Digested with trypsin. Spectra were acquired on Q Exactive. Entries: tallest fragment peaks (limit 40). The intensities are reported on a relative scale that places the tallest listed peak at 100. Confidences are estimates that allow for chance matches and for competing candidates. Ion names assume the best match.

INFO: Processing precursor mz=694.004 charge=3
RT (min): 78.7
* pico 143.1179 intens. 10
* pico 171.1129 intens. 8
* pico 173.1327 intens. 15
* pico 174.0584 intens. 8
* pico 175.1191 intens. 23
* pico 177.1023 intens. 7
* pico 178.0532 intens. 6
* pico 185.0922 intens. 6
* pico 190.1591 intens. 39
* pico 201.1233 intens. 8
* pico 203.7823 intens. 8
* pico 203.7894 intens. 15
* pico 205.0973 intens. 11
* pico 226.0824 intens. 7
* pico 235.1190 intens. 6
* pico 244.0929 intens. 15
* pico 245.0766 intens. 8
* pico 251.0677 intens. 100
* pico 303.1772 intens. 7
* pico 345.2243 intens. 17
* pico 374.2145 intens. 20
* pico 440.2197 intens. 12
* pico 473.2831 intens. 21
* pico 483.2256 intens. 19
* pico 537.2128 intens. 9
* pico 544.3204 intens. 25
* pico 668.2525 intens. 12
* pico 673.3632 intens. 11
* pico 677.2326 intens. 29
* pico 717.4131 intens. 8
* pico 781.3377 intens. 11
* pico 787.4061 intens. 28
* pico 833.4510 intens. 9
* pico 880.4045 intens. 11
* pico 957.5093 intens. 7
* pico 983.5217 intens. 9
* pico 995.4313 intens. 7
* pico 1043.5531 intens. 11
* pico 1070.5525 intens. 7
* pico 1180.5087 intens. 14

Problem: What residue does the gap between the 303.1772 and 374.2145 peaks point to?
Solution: The separation is 71.0373, consistent with alanine (A) at residue mass 71.0371.

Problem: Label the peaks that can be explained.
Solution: b1 = 174.0584, y1 = 175.1191, y2 = 303.1772, y3 = 374.2145, y4 = 473.2831, b4 = 537.2128, y5 = 544.3204, b5 = 668.2525, y6 = 673.3632, b6 = 781.3377, y7 = 787.4061, b7 = 880.4045, y9 = 957.5093, b8 = 995.4313, b10 = 1180.5087

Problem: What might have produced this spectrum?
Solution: [+42.0106]-MEPHMLVDQGLNEAVAQR
Reliability: 0.99
Lower-ranked matches: n/a